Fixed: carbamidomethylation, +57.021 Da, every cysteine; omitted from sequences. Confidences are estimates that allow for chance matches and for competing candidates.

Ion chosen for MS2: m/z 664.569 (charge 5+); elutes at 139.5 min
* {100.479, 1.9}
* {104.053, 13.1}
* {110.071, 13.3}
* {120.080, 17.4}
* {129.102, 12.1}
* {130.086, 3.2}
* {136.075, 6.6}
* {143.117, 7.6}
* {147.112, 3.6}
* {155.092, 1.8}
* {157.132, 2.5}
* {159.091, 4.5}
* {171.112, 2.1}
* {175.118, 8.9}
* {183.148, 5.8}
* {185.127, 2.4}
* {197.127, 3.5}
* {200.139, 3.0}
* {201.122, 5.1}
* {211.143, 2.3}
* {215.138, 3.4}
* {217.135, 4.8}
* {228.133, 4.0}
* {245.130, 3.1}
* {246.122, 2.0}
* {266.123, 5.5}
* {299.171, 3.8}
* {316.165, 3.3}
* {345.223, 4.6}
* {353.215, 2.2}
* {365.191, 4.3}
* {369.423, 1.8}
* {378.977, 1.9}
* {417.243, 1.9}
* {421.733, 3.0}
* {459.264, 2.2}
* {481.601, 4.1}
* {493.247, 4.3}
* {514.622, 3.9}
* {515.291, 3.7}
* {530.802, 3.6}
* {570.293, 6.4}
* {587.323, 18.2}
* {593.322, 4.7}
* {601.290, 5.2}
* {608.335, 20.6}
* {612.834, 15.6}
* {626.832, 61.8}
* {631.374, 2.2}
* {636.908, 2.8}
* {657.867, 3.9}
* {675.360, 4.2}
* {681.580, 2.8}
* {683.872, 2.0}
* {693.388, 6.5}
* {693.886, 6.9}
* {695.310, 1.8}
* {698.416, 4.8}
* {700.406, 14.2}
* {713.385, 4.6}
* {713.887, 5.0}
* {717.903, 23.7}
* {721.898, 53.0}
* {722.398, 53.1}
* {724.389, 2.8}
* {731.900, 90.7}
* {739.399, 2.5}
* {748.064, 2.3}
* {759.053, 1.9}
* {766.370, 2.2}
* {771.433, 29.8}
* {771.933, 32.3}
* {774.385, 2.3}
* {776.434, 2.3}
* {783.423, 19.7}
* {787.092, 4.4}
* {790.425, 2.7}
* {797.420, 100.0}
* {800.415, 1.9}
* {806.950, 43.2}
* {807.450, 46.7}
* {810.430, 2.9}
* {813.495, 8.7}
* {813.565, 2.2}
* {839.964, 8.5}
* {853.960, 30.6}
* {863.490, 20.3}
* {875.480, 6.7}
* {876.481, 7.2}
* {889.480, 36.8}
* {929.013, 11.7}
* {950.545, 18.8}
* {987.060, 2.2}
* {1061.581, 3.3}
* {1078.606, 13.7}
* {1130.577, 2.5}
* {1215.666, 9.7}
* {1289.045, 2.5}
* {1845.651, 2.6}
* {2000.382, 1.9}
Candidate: SDRLEPTRPSIPIMLAVGAVHQHLIQNGLR
How sure: 99%
Modifications: none | Molecular formula: C145H244N46O41S | Explained intensity: 80% | Cleavages seen: 20 of 29 | Measured neutral mass: 3317.809 Da | Stretches of unproven order: S1-E5, P6-S10, G28-L29
Ion assignments:
ion	m/z
immonium M	104.05
immonium H	110.07
int(AV-CO)	143.12
int(LA-CO)	157.13
int(AV)	171.11
y1	175.12
int(IP-CO)	183.15
int(LA)	185.13
int(SI)	201.12
int(IP)	211.14
int(IM-CO)	217.14
int(AVG)	228.13
int(IM)	245.13
int(HQ)	266.12
int(AVGA)	299.17
int(MLA)	316.17
y3	345.22
int(VHQ)	365.19
y4	459.26
y13+++	481.60
y14+++	514.62
b10++	570.29
y5	587.32
b16+++	593.32
b5	601.29
y10++	608.34
b11++	626.83
y11++	657.87
b12++	675.36
y12++	693.39
y12++ iso1	693.89
y6	700.41
y13-NH3++	713.39
y13-NH3++ iso1	713.89
y13++	721.90
y13++ iso1	722.40
b13++	731.90
y14++	771.43
y14++ iso1	771.93
b22+++	790.43
b14++	797.42
y15++	806.95
y15++ iso1	807.45
y7	813.50
b15++	853.96
y16++	863.49
b16++	889.48
y17++	929.01
y8	950.55
y9-NH3	1061.58
y9	1078.61
y10	1215.67

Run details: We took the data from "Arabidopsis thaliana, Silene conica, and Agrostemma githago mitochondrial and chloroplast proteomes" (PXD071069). Experimental condition: organism: Arabidopsis thaliana; strain: Col-0; material: purified chloroplasts from rosette leaves; time: about 9 weeks after sowing; medium: potting mix, short day (10 h light); extract: PreOmics iST lysis, S-trap tryptic digest. Enzyme used for proteolysis: trypsin. The peptide ions were fragmented by HCD; the mass spectrometer was Q Exactive HF.